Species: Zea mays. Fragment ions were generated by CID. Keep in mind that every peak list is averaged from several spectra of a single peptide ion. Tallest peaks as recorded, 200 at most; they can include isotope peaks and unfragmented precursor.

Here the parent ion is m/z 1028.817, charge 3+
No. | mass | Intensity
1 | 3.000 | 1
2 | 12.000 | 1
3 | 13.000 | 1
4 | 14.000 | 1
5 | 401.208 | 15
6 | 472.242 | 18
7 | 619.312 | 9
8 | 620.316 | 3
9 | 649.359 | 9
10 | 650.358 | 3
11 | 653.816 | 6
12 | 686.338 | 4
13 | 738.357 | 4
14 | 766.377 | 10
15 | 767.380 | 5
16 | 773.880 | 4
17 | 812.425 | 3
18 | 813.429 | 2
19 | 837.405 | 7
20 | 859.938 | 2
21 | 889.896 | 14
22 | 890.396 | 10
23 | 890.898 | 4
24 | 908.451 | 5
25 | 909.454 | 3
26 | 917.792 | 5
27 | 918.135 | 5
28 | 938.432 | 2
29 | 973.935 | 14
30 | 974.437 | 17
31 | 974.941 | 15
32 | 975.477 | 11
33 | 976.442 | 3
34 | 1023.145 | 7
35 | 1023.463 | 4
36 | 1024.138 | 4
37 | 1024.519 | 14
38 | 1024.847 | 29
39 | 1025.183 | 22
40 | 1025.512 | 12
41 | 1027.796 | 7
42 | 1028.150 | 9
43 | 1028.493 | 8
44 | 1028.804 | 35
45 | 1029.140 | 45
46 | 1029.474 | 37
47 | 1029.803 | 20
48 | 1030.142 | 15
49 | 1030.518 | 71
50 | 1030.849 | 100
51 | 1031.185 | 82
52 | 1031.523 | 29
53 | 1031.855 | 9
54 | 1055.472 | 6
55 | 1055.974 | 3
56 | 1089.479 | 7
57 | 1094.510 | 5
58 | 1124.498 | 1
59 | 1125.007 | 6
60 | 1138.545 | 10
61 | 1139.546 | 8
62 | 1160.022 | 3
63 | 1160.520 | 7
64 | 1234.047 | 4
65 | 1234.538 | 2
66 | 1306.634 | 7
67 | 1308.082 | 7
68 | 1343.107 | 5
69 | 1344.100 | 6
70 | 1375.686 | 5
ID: THTPLVYYYPAPAAGGDTDGEAAFFAPER (probable, 90%)
Mods: none | Calculated mass: 3083.4301 Da | Intensity explained: 44% | Bond coverage: 13 of 28 | Residues whose order the peaks leave open: T1-V6, P10-A11, P12-T18, G20-E21, P27-R29
Interpreted peaks: 401.208 is y3+ | 472.242 is y4+ | 619.312 is y5+ | 620.316 is y5+ M+1 | 649.359 is b6+ | 650.358 is b6+ M+1 | 653.816 is b11++ | 766.377 is y6+ | 767.380 is y6+ M+1 | 812.425 is b7+ | 813.429 is b7+ M+1 | 837.405 is y7+ | 889.896 is y18++ | 890.396 is y18++ M+1 | 890.898 is y18++ M+2 | 908.451 is y8+ | 909.454 is y8+ M+1 | 938.432 is b18++ | 973.935 is y20++ | 974.437 is y20++ M+1 | 974.941 is y20++ M+2 | 975.477 is b8+ | 1023.145 is parent-NH3+++ | 1023.463 is parent-NH3+++ M+1 | 1028.804 is parent+++ | 1029.140 is parent+++ M+1 | 1029.474 is parent+++ M+2 | 1029.803 is parent+++ M+3 | 1055.472 is y21++ | 1055.974 is y21++ M+1 | 1094.510 is y10+ | 1124.498 is b22++ | 1138.545 is b9+ | 1139.546 is b9+ M+1 | 1160.022 is b23++ | 1160.520 is b23++ M+1 | 1306.634 is b11+